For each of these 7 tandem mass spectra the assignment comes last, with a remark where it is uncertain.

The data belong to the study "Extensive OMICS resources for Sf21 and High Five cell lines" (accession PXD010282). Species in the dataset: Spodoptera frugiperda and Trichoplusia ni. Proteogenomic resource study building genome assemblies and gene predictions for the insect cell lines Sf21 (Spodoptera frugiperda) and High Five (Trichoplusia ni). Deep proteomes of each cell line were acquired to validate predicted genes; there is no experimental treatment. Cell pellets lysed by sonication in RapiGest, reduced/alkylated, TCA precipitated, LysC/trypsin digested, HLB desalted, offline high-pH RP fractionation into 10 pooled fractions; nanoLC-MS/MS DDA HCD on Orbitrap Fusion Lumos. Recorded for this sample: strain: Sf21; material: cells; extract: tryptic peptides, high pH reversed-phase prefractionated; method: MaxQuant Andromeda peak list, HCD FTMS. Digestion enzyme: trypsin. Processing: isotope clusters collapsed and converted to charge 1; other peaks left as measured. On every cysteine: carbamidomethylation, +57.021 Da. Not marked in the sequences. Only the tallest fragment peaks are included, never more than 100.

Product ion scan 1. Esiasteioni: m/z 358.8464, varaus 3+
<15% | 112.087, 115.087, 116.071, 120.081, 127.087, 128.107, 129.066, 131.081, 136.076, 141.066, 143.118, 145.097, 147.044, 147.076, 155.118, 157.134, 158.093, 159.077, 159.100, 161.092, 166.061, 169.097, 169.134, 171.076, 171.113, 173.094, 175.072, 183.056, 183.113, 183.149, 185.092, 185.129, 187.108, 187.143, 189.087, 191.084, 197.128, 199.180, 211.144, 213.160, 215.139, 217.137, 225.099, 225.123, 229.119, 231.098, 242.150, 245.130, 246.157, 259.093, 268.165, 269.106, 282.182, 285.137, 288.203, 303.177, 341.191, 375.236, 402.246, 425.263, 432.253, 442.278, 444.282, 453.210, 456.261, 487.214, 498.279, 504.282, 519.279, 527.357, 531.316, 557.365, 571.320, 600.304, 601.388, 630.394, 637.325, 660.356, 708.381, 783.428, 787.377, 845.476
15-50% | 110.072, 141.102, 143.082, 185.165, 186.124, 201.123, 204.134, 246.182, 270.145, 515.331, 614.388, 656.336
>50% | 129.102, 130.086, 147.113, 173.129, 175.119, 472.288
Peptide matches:
#1 SSIMHSIDGK [98%]
Source protein: SFRICE_005946 (SFRICE_005946, A0A2H1VB58) | Precursor neutral mass: 1073.517 Da | Residues whose order the peaks leave open: S6-D8
Explained peaks: 110.072 imm(H) | 129.102 y1-H2O | 130.086 y1-NH3 | 147.076 a2 | 147.113 y1 | 175.072 b2 | 186.124 y2-H2O | 187.108 y2-NH3 | 204.134 y2 | 270.145 b3-H2O | 453.210 internal-HSID | 519.279 y5 | 656.336 y6 | 787.377 y7

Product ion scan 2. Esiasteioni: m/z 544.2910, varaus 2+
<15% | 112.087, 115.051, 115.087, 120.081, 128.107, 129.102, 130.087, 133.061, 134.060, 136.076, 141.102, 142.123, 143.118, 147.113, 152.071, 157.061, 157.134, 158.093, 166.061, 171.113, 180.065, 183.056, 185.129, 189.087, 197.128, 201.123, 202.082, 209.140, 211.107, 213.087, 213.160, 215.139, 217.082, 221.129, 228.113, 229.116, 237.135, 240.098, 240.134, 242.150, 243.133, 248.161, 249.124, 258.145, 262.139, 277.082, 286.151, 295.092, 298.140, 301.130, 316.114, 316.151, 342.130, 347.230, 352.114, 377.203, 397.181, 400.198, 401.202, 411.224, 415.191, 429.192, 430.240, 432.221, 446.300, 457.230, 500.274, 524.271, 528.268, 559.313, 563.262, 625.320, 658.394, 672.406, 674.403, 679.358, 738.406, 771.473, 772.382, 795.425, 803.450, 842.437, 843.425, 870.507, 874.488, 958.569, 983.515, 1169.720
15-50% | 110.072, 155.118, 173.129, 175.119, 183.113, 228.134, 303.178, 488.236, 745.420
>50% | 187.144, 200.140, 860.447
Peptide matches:
#1 NIDSLIEQR [95%]
Precursor neutral mass: 1086.567 Da | Residues whose order the peaks leave open: N1-I2
Explained peaks: 112.087 imm(R-NH3) | 158.093 y1-NH3 | 175.119 y1 | 200.140 a2 | 211.107 b2-NH3 | 228.134 b2 | 286.151 y2-NH3 | 298.140 internal-IDS-H2O | 303.178 y2 | 316.151 internal-IDS | 415.191 y3-NH3 | 432.221 y3 | 658.394 y5 | 745.420 y6 | 842.437 y7-H2O | 843.425 y7-NH3 | 860.447 y7

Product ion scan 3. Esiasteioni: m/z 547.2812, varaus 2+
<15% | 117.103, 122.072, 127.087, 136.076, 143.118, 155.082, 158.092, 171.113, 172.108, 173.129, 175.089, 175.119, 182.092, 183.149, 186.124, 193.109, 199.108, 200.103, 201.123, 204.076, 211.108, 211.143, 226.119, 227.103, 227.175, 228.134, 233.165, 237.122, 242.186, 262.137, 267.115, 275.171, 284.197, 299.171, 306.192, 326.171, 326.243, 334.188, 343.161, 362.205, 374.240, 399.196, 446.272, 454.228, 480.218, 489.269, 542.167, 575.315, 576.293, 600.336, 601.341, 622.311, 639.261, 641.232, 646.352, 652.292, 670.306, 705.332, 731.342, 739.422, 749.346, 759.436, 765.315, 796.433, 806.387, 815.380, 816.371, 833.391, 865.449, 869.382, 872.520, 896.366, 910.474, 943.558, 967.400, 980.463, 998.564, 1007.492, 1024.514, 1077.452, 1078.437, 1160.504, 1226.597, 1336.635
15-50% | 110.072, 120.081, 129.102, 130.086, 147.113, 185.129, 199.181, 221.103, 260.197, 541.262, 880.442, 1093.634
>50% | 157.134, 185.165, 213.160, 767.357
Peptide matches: unknown
Precursor neutral mass: 1092.548 Da

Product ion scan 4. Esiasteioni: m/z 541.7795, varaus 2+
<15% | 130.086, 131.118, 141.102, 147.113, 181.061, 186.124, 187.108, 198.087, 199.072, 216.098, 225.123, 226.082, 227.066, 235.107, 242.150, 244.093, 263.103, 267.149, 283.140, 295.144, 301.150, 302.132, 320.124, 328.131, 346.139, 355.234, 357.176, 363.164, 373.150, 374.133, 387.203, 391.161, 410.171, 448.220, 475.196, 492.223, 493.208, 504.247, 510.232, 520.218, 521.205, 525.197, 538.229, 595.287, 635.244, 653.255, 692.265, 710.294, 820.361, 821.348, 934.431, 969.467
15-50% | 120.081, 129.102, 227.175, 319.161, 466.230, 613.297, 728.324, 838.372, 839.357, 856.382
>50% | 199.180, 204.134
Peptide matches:
#1 ILCCKFNK [40%]
#2 another sequence or form [60%]
Precursor neutral mass: 1081.544 Da
Explained peaks: 120.081 imm(F) | 129.102 y1-H2O | 130.086 y1-NH3 | 147.113 y1 | 199.180 a2 | 227.175 b2 | 387.203 b3 | 839.357 y6-NH3 | 856.382 y6 | 969.467 y7

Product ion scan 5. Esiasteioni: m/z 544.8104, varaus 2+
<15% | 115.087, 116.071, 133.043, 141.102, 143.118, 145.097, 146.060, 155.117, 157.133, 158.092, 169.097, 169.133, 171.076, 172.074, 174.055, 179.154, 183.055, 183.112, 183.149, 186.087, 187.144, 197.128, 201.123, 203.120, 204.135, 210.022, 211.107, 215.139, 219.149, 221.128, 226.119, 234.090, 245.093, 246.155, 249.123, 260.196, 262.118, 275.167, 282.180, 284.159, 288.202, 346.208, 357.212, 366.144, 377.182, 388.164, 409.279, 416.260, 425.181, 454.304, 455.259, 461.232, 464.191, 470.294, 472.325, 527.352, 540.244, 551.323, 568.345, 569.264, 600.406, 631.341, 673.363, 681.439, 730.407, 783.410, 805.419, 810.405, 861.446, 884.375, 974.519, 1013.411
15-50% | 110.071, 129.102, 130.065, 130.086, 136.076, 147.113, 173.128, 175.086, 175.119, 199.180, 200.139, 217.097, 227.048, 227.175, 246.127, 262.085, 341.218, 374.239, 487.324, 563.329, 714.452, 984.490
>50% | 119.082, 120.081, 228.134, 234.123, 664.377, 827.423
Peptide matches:
#1 TCLNILNIK [90%]
Precursor neutral mass: 1087.606 Da | Residues whose order the peaks leave open: T1-C2
Explained peaks: 129.102 y1-H2O | 130.086 y1-NH3 | 133.043 imm(C(cam)) | 147.113 y1 | 234.090 a2 | 260.196 y2 | 262.085 b2 | 357.212 y3-NH3 | 374.239 y3 | 470.294 y4-NH3 | 487.324 y4 | 600.406 y5 | 714.452 y6

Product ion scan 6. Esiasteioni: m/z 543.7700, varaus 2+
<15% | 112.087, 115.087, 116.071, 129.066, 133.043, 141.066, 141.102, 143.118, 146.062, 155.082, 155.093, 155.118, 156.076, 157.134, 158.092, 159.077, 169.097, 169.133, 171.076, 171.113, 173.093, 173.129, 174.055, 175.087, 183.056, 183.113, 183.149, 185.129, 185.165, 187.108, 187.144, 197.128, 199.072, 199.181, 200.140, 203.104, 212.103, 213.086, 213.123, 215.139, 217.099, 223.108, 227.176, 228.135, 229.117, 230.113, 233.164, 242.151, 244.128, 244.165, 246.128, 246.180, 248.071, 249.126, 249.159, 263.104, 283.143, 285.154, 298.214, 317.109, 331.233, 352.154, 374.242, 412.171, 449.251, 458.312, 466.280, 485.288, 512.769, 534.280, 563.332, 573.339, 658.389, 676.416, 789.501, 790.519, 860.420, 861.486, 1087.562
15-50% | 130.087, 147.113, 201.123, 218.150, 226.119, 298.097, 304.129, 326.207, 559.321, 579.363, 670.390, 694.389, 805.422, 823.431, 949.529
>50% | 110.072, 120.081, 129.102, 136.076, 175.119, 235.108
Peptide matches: unknown
Precursor neutral mass: 1085.525 Da

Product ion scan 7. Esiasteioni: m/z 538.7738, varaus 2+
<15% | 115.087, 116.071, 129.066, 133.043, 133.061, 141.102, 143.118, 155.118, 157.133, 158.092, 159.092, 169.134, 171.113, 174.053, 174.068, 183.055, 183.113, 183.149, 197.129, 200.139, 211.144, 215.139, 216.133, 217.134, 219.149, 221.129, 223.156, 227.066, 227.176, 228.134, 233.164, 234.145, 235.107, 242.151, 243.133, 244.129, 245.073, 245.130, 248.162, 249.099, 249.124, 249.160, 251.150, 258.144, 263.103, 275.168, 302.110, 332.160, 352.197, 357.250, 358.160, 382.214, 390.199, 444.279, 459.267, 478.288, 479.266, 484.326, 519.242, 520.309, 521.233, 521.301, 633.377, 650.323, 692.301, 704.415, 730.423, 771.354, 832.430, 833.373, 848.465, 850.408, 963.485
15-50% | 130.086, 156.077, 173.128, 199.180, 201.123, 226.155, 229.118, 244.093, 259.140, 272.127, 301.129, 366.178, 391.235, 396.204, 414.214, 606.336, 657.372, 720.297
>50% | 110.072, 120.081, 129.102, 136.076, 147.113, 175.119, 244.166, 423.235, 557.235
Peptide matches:
#1 DTKNCTIPK [35%]
#2 another sequence or form [65%]
Precursor neutral mass: 1075.533 Da
Explained peaks: 129.102 y1-H2O | 130.086 y1-NH3 | 133.043 imm(C(cam)) | 147.113 y1 | 226.155 y2-H2O | 244.166 y2 | 357.250 y3 | 692.301 a6 | 720.297 b6